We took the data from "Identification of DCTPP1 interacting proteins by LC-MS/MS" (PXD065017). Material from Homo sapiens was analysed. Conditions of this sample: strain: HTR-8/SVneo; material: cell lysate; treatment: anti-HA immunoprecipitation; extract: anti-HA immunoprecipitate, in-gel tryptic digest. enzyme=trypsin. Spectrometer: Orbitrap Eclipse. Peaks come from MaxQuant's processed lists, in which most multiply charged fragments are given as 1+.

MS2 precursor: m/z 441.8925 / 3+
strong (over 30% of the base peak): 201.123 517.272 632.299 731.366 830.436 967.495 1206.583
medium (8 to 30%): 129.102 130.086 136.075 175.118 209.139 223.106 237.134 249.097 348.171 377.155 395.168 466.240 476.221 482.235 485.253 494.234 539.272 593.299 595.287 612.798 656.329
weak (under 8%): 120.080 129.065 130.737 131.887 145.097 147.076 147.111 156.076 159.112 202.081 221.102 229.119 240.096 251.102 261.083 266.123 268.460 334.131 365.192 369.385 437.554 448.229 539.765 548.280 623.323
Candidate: VEQHVVDGK[Formyl]ER - probable
PTMs: formylation on K9 | Molecular formula: C55H90N18O20 | Precursor mass error: -1.7 ppm | Explained intensity: 70% | Backbone bonds with an ion: 8 of 10 | Protein: RNA-splicing ligase RtcB homolog (RTCB, Q9Y3I0) | Residues: 358-368 | Measured neutral mass: 1322.656 Da | Order not fixed by the main ion series: G8-E10
Fragment matches: 175.118 (y1+) | 201.123 (a2+) | 209.139 (HV-CO internal) | 229.119 (b2+) | 237.134 (HV internal) | 266.123 (QH internal) | 365.192 (QHV internal) | 377.155 (EQH-H2O internal) | 395.168 (EQH internal) | 466.240 (a4+) | 476.221 (b4-H2O+) | 494.234 (b4+) | 517.272 (y4+) | 539.272 (y9-H2O++) | 539.765 (y9-NH3++) | 548.280 (y9++) | 593.299 (b5+) | 612.798 (y10++) | 632.299 (y5+) | 731.366 (y6+) | 830.436 (y7+) | 967.495 (y8+) | 1206.583 (y10-H2O+)